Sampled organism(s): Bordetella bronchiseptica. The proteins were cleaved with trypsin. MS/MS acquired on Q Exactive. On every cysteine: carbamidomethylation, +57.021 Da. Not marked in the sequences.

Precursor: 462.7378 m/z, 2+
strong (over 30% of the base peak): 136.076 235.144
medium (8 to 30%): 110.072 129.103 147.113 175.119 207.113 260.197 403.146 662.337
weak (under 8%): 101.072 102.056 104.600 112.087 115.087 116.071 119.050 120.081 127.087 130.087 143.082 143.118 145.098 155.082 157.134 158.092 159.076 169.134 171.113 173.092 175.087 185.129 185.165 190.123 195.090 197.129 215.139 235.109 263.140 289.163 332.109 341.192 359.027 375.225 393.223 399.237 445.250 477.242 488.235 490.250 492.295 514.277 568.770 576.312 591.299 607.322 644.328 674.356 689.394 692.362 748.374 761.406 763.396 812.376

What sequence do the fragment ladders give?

Precursor record: m/z 462.7378 | charge 2+ | neutral mass 923.461 Da.

y series (read from the C-terminus; start 19.018, water plus a proton):
y1 147.113: +128.095 = K
y2 260.197: +113.084 = L/I
y3 375.225: +115.028 = D
y4 490.250: +115.025 = D
y5 591.299: +101.049 = T
y6 662.337: +71.038 = A
y7 761.406: +99.069 = V
Whole peptide (MH+) minus the last y ion: 163.06 = Y

The assignment is YVATDDLK, and calculation gives its mass as 923.460 Da. The steps do not tell L from I, so the letters chosen there are not shown by the ladders.

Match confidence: 0.99
Annotation: y_1-H2O 129.103, y_1-NH3 130.087, immonium Y 136.076, int VA-CO 143.118, int AT-CO 145.098, y_1 147.113, int AT-H2O 155.082, int VA 171.113, int AT 173.092, a_2 235.144, y_2 260.197, b_2 263.140, int TDD 332.109, y_3 375.225, int ATDD 403.146, y_4 490.250, y_5 591.299, y_6-H2O 644.328, y_6 662.337, y_7 761.406